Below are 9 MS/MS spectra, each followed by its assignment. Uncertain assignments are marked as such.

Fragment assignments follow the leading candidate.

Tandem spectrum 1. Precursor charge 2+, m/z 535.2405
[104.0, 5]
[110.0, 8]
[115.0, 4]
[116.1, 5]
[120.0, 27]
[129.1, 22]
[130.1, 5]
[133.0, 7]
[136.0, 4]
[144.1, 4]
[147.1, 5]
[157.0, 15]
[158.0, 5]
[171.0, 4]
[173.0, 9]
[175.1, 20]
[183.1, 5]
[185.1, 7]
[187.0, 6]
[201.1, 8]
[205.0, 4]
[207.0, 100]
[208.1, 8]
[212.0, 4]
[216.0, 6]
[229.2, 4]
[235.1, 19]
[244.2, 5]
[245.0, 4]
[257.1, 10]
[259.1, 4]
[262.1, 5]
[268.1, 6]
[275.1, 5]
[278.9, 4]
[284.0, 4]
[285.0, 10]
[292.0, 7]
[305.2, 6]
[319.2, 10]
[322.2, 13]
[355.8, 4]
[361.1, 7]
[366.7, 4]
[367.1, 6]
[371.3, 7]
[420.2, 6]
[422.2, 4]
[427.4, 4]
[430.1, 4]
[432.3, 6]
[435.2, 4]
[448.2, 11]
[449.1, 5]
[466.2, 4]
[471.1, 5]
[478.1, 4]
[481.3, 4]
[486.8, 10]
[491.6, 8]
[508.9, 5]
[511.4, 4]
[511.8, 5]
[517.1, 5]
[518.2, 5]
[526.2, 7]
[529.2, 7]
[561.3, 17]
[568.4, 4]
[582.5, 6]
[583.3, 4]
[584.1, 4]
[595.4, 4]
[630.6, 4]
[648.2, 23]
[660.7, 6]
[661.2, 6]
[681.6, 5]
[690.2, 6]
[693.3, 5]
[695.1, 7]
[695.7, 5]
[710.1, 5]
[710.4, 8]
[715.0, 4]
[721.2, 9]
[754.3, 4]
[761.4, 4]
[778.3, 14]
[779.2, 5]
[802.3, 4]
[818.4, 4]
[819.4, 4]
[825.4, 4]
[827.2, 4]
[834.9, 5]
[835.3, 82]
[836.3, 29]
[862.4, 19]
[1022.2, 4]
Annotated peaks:
- y_1 +R, 175.1
- y_2 +S, 262.1
- y_3 +G, 319.2
- y_4 +E, 448.2
- y_5 +L, 561.3
- y_6 +C[Carbamidomethyl], 721.2
- y_7 +G, 778.3
- y_8 +G, 835.3
- y_9^2 +F, 491.6
- b_2 +SF, 235.1
- b_3 +G, 292.0
- y_1-18, 157.0
- y_4-18, 430.1
- a_2, 207.0
- imm. F, 120.0
- y_7 M+1, 779.2
- y_8 M+1, 836.3
Peptide: SFGGC[Carbamidomethyl]LEGSR
P(correct): 99%
Formula: C43H68N14O16S
Theoretical neutral mass: 1068.4658 Da
Source protein: Keratin, type II cytoskeletal 78 (KRT78, Q8N1N4)
Taxon: Homo sapiens
Neutral mass: 1068.466 Da

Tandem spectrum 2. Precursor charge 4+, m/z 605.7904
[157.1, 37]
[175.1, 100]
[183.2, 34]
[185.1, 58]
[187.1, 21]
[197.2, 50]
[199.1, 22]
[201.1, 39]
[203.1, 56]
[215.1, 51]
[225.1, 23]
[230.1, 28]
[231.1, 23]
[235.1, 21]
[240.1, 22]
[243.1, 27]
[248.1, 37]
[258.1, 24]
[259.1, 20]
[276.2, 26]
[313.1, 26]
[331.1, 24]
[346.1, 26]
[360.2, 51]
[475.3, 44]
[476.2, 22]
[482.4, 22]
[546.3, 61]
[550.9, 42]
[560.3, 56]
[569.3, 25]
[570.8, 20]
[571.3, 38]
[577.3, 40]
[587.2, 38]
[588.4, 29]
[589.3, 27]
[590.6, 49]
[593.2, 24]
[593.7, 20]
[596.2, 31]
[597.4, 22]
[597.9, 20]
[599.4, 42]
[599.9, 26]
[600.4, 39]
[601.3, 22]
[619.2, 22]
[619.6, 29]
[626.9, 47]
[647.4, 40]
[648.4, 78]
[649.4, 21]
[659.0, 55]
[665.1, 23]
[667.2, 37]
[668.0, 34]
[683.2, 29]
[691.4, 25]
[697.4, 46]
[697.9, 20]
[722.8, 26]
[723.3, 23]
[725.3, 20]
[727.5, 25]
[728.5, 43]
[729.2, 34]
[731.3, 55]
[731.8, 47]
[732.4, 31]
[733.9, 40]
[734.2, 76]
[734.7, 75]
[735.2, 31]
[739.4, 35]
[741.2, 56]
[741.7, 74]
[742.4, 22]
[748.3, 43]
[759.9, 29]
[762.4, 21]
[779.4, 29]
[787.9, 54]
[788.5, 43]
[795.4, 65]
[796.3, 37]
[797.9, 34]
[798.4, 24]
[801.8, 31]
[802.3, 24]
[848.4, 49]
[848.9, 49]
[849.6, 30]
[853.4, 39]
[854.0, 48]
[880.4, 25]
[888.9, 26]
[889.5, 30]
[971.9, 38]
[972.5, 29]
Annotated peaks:
- y_3 +GRK, 360.2
- y_4 +D, 475.3
- y_5 +A, 546.3
- y_6 +T, 647.4
- y_7 +T, 748.3
- y_10^2 +FEE, 577.3
- y_13^2 +GE[Methyl]K, 741.7
- y_14^2 +L, 797.9
- y_15^2 +T, 848.9
- y_16^3 +C[Carbamidomethyl], 619.6
- y_17^2 +S, 971.9
- b_2 +TT, 203.1
- b_3 +Q, 331.1
- b_6 +FSC[Carbamidomethyl], 725.3
- b_3-18, 313.1
- a_2, 175.1
Peptide: TTQFSC[Carbamidomethyl]TLGE[Methyl]KFEETTADGRK
P(correct): 25%
Not ruled out: TTQFSC[Carbamidomethyl]TLGEK[Methyl]FEETTADGRK 25%; TTQFSC[Carbamidomethyl]TLGEKFE[Methyl]ETTADGRK 20%; TTQFSC[Carbamidomethyl]TLGEKFEE[Methyl]TTADGRK 20%
Source protein: Fatty acid-binding protein 5 (FABP5, Q01469)
Taxon: Homo sapiens
Neutral mass: 2419.132 Da

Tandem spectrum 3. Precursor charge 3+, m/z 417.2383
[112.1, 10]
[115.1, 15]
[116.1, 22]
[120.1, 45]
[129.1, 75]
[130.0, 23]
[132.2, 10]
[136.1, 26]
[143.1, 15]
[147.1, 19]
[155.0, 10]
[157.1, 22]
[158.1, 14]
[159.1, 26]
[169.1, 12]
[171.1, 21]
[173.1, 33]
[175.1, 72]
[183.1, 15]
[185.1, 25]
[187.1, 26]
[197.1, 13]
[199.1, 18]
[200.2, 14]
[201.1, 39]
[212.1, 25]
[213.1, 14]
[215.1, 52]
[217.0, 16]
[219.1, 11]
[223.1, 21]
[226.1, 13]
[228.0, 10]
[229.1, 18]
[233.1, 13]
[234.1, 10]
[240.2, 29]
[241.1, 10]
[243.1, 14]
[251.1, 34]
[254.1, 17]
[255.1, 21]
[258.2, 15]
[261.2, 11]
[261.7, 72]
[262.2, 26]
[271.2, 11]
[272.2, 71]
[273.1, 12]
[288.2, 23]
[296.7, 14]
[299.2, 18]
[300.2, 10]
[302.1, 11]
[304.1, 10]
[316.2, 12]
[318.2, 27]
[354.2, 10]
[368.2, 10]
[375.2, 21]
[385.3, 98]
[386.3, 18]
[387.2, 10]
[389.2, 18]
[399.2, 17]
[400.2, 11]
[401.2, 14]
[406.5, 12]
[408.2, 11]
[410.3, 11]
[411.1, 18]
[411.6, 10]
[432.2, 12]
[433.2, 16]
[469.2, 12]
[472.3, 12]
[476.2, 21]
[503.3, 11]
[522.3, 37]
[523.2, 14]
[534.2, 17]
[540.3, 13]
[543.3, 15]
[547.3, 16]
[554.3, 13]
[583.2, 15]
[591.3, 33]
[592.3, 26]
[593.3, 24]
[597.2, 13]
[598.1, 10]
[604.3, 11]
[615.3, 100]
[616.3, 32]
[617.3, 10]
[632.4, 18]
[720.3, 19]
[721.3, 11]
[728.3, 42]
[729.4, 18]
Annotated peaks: none made
Peptide: no reliable match
Neutral mass: 1248.693 Da

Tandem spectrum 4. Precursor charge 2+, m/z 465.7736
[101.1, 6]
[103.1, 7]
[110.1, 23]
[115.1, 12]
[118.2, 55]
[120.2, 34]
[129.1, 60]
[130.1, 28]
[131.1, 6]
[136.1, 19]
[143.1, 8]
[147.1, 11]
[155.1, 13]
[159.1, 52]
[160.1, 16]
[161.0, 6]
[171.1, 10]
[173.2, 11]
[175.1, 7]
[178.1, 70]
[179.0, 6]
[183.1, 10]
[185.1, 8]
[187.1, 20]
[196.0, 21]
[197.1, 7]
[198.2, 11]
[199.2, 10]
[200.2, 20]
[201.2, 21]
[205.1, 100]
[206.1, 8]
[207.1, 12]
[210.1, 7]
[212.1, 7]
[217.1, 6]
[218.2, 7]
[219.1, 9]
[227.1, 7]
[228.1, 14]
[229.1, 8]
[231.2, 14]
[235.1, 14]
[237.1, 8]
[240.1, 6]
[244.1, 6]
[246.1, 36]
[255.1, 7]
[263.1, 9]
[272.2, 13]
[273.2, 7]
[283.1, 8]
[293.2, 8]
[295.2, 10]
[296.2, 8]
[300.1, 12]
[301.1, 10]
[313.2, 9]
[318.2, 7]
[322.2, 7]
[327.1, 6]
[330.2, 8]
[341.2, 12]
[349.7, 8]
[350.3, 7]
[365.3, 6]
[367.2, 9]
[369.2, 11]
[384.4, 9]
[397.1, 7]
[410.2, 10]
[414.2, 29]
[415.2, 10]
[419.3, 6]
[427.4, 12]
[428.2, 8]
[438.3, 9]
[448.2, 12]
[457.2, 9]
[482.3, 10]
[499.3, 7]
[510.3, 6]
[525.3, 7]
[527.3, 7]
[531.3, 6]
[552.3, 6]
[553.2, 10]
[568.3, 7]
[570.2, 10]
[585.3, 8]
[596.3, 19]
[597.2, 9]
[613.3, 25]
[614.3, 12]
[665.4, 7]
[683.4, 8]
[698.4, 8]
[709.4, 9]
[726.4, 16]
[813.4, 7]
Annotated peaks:
- y_1 +V, 118.2
- y_2 +S, 205.1
- y_3 +L, 318.2
- b_2 +AK, 200.2
- b_3 +L, 313.2
- b_4 +N, 427.4
- b_5 +W, 613.3
- b_6 +L, 726.4
- y_2-18, 187.1
- b_2-17, 183.1
- b_3-18, 295.2
- b_6-17, 709.4
- imm. W, 159.1
- b_5 M+1, 614.3
Peptide: AKLNWLSV
P(correct): 99%
Formula: C44H71N11O11
Theoretical neutral mass: 929.5335 Da
Source protein: Prostaglandin E synthase 3 (PTGES3, Q15185)
Taxon: Homo sapiens
Neutral mass: 929.533 Da

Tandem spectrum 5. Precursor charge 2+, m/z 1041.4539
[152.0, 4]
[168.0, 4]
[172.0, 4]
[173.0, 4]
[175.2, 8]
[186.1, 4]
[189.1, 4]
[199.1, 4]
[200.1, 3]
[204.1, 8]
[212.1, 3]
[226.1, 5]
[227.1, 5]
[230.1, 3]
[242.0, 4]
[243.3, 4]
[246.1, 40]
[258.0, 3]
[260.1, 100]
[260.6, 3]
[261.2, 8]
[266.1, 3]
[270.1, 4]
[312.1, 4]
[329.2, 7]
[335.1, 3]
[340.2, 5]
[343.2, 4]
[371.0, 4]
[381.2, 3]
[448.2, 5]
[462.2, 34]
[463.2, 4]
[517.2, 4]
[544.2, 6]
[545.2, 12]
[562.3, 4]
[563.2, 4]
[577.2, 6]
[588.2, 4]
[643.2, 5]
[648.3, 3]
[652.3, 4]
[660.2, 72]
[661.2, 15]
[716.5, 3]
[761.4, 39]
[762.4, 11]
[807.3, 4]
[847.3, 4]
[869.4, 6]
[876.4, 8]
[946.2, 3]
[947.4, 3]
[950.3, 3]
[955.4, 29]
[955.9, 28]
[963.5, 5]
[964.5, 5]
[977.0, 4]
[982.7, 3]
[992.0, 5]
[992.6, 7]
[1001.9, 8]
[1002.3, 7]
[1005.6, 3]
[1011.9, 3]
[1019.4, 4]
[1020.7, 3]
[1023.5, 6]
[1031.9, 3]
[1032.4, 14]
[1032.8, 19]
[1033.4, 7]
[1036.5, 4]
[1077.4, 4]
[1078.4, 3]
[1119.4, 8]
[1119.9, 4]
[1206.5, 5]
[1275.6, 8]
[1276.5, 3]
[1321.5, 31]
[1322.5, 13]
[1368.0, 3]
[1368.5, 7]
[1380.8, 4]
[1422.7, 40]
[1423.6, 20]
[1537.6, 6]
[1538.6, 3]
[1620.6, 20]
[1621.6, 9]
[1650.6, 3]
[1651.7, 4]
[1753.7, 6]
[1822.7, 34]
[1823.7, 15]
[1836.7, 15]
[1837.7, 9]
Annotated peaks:
- y_1 +R[Methyl], 189.1
- y_2 +A, 260.1
- y_4 +SD, 462.2
- y_5 +D, 577.2
- y_6 +A, 648.3
- y_7 +L, 761.4
- y_8 +D, 876.4
- y_9 +E, 1005.6
- y_10 +N, 1119.4
- y_12 +GV, 1275.6
- y_13 +F, 1422.7
- y_14 +D, 1537.6
- y_16 +SE, 1753.7
- y_17^2 +R, 955.4
- b_2 +GD, 173.0
- b_3 +R, 329.2
- b_5 +SE, 545.2
- b_6 +D, 660.2
- b_7 +F, 807.3
- b_9 +GV, 963.5
- b_10 +N, 1077.4
- b_11 +E, 1206.5
- b_12 +D, 1321.5
- b_15 +LAD, 1620.6
- b_17 +SD, 1822.7
- b_3-17, 312.1
- b_6-17, 643.2
- b_8-17, 847.3
- a_5, 517.2
- prec-18^2, 1032.4
- y_4 M+1, 463.2
- b_6 M+1, 661.2
- y_7 M+1, 762.4
- y_12 M+1, 1276.5
- b_12 M+1, 1322.5
- y_13 M+1, 1423.6
- y_14 M+1, 1538.6
- b_15 M+1, 1621.6
- b_17 M+1, 1823.7
Peptide: GDRSEDFGVNEDLADSDAR[Methyl]
P(correct): 85%
Formula: C83H128N26O37
Theoretical neutral mass: 2080.8934 Da
Source protein: Annexin A1 (ANXA1, P04083)
Taxon: Homo sapiens
Neutral mass: 2080.893 Da

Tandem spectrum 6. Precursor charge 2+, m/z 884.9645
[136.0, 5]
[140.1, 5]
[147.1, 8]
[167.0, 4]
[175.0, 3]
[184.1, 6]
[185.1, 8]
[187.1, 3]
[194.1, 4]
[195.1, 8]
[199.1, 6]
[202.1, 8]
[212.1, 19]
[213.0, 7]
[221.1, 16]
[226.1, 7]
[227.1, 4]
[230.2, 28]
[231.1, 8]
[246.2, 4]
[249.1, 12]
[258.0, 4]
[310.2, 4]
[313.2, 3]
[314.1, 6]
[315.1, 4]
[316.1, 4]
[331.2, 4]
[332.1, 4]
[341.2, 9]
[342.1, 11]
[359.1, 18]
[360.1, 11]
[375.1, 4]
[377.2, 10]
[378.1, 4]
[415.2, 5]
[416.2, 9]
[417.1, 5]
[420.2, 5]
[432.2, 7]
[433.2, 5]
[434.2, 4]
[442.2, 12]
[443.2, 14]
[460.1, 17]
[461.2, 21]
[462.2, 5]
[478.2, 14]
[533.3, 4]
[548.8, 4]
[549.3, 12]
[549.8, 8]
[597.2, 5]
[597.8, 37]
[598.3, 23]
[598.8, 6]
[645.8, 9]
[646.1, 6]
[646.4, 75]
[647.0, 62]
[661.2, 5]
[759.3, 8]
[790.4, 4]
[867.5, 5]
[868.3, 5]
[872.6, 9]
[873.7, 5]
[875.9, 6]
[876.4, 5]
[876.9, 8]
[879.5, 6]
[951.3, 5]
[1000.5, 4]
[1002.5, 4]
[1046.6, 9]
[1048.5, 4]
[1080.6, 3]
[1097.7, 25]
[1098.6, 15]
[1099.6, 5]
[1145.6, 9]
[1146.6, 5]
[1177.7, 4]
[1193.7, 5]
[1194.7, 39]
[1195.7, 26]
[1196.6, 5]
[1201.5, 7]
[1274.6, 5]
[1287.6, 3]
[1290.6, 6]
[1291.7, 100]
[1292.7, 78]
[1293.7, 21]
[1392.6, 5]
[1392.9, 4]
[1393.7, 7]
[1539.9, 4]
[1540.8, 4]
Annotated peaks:
- y_1 +K, 147.1
- y_2 +V, 246.2
- y_3 +Q[Deamidated], 375.1
- y_6 +QQQ, 759.3
- y_7 +L, 872.6
- y_8 +Q, 1000.5
- y_9 +P, 1097.7
- y_9^2, 549.3
- y_10 +P, 1194.7
- y_10^2, 597.8
- y_11 +P, 1291.7
- y_11^2, 646.4
- y_12 +T, 1392.9
- y_13 +F, 1539.9
- b_2 +QT, 230.2
- b_3 +F, 377.2
- b_4 +T, 478.2
- y_9-17, 1080.6
- y_10-17, 1177.7
- y_11-17, 1274.6
- b_2-18, 212.1
- b_3-18, 359.1
- b_4-18, 460.1
- b_4-17, 461.2
- b_8-18, 879.5
- a_2, 202.1
- prec-17^2, 876.9
- b_4-17 M+1, 462.2
- y_7 M+1, 873.7
- y_9 M+1, 1098.6
- y_10 M+1, 1195.7
- y_11 M+1, 1292.7
- y_13 M+1, 1540.8
Peptide: QTFTPPPQLQQQQ[Deamidated]VK
P(correct): 60%
Not ruled out: QTFTPPPQLQQQ[Deamidated]QVK 15%; QTFTPPPQLQQ[Deamidated]QQVK 10%; QTFTPPPQLQ[Deamidated]QQQVK 10%
Source protein: Small proline-rich protein 3 (SPRR3, Q9UBC9)
Taxon: Homo sapiens
Neutral mass: 1767.914 Da

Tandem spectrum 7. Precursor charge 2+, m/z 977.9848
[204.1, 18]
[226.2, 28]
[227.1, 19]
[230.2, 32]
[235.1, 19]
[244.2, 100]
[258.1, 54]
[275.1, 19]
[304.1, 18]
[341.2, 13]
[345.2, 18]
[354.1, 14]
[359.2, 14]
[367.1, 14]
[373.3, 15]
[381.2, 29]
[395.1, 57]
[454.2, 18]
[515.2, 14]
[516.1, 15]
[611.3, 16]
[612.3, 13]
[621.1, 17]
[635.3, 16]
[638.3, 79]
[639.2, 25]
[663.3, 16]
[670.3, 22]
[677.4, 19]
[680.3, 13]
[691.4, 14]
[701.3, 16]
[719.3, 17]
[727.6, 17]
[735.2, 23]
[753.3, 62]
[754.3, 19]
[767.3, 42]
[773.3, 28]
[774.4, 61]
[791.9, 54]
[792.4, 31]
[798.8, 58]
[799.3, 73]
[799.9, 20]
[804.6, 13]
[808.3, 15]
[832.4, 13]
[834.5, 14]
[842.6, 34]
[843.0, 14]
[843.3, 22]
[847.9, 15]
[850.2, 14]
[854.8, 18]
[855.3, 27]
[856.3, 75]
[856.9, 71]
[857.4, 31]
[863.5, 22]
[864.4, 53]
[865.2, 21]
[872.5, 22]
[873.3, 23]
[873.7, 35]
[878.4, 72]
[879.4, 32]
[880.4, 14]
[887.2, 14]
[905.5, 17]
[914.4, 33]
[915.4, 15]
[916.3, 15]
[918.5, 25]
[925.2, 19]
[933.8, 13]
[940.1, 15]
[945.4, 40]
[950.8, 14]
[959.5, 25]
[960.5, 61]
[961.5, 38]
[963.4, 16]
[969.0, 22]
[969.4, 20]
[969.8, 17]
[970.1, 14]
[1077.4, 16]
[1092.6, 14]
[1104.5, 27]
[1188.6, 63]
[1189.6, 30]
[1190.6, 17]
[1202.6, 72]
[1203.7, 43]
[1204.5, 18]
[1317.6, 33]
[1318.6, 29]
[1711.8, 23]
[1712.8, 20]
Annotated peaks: none made
Peptide: no peptide assigned
Neutral mass: 1953.955 Da

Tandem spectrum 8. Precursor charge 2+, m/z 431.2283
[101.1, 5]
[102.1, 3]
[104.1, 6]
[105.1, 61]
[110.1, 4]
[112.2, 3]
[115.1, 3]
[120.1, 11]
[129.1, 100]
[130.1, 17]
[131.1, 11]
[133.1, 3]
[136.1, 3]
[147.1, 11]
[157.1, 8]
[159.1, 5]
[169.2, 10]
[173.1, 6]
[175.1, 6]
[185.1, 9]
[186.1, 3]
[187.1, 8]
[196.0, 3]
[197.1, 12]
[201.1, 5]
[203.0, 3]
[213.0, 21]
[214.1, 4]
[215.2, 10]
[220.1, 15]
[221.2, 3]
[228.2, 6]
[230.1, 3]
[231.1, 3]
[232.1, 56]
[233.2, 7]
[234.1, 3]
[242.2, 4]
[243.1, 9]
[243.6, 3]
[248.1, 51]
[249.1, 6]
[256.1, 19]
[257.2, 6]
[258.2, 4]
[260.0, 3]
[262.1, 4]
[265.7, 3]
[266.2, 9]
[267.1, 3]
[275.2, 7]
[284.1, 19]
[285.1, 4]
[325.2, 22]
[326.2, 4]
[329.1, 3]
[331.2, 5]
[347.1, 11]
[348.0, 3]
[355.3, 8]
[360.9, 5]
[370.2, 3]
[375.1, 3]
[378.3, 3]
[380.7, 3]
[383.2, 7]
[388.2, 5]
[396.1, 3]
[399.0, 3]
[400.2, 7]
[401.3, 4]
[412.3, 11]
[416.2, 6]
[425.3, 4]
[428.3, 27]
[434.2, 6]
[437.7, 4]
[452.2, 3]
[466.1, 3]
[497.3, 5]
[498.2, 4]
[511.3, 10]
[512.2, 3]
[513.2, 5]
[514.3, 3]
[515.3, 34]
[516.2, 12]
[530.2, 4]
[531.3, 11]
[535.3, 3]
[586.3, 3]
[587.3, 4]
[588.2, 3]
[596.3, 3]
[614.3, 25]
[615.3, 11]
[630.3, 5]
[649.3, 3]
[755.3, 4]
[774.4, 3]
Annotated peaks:
- y_2 +K[Methyl]A, 232.1
- y_3 +V, 331.2
- y_4 +P, 428.3
- y_5 +S, 515.3
- y_6 +V, 614.3
- y_7 +C[Carbamidomethyl], 774.4
- b_2 +SC[Carbamidomethyl], 248.1
- b_3 +V, 347.1
- b_4 +S, 434.2
- b_5 +P, 531.3
- b_6 +V, 630.3
- y_5-18, 497.3
- y_6-18, 596.3
- b_2-18, 230.1
- b_3-18, 329.1
- b_4-18, 416.2
- b_5-18, 513.2
- b_7-17, 755.3
- a_2, 220.1
- y_5 M+1, 516.2
- y_6 M+1, 615.3
Peptide: SC[Carbamidomethyl]VSPVK[Methyl]A
P(correct): 85%
Formula: C36H64N10O12S
Theoretical neutral mass: 860.4426 Da
Source protein: Antileukoproteinase (SLPI, P03973)
Taxon: Homo sapiens
Neutral mass: 860.442 Da

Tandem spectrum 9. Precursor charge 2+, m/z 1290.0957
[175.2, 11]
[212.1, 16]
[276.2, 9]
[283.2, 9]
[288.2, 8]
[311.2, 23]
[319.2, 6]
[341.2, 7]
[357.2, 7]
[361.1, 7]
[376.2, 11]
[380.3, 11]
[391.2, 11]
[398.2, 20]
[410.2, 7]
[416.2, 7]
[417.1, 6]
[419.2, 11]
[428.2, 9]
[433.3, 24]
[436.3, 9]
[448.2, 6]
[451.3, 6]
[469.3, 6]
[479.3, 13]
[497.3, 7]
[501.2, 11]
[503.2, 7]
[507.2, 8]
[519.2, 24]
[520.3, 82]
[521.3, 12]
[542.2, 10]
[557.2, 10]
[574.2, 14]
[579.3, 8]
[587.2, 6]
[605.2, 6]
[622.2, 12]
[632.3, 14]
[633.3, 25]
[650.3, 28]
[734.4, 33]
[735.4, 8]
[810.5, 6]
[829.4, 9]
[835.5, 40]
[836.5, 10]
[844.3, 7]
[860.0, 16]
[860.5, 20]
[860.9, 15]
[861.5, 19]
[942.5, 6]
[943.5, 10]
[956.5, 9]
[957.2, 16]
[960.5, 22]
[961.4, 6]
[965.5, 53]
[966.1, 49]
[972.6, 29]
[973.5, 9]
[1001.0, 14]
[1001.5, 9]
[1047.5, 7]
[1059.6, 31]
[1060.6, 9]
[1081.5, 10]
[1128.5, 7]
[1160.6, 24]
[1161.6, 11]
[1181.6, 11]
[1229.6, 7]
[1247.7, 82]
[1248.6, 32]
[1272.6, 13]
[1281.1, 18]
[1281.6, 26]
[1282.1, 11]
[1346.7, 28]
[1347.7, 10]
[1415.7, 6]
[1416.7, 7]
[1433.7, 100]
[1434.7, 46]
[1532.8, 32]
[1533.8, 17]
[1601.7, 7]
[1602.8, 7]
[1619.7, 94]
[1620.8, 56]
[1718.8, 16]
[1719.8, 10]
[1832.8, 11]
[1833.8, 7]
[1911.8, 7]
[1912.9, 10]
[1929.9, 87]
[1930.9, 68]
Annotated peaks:
- y_1 +R, 175.2
- y_3 +GS, 319.2
- y_4 +G, 376.2
- y_5 +G, 433.3
- y_6 +S, 520.3
- y_7 +I, 633.3
- y_8 +T, 734.4
- y_9 +T, 835.5
- y_10 +H, 972.6
- y_11 +S, 1059.6
- y_12 +T, 1160.6
- y_13 +S, 1247.7
- y_14 +V, 1346.7
- y_15 +S, 1433.7
- y_16 +V, 1532.8
- y_17 +S, 1619.7
- y_17^2, 810.5
- y_18 +V, 1718.8
- y_18^2, 860.0
- y_19 +N, 1832.8
- y_20 +P, 1929.9
- y_20^2, 965.5
- y_21^2 +A, 1001.0
- y_22^2 +C[Carbamidomethyl], 1081.5
- b_3 +MSG, 276.2
- b_4 +E[Methyl], 419.2
- b_5 +C[Carbamidomethyl], 579.3
- b_6 +A, 650.3
- b_9 +PNV, 960.5
- b_10 +S, 1047.5
- y_5-17, 416.2
- y_6-17, 503.2
- y_13-18, 1229.6
- y_15-18, 1415.7
- y_15-17, 1416.7
- y_17-18, 1601.7
- y_20-18, 1911.8
- y_20-18^2, 956.5
- b_6-18, 632.3
- b_8-17, 844.3
- b_9-18, 942.5
- b_9-17, 943.5
- b_11-18, 1128.5
- a_4, 391.2
- a_6, 622.2
- prec-18^2, 1281.1
- y_6 M+1, 521.3
- y_8 M+1, 735.4
- y_9 M+1, 836.5
- b_9 M+1, 961.4
- y_10 M+1, 973.5
- y_11 M+1, 1060.6
- y_12 M+1, 1161.6
- y_13 M+1, 1248.6
- y_14 M+1, 1347.7
- y_15 M+1, 1434.7
- y_16 M+1, 1533.8
- y_17 M+1, 1620.8
- y_18 M+1, 1719.8
- y_19 M+1, 1833.8
- y_20 M+1, 1930.9
Peptide: MSGE[Methyl]C[Carbamidomethyl]APNVSVSVSTSHTTISGGGSR
P(correct): 90%
Formula: C102H171N33O41S2
Theoretical neutral mass: 2578.1752 Da
Source protein: Keratin, type II cytoskeletal 1 (KRT1, P04264)
Taxon: Homo sapiens
Neutral mass: 2578.177 Da

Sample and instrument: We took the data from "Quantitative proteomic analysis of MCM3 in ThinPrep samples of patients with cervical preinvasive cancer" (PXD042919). The sample is from Homo sapiens. The proteins underwent trypsin digestion. Expect fragment mass errors of up to 0.5 m/z.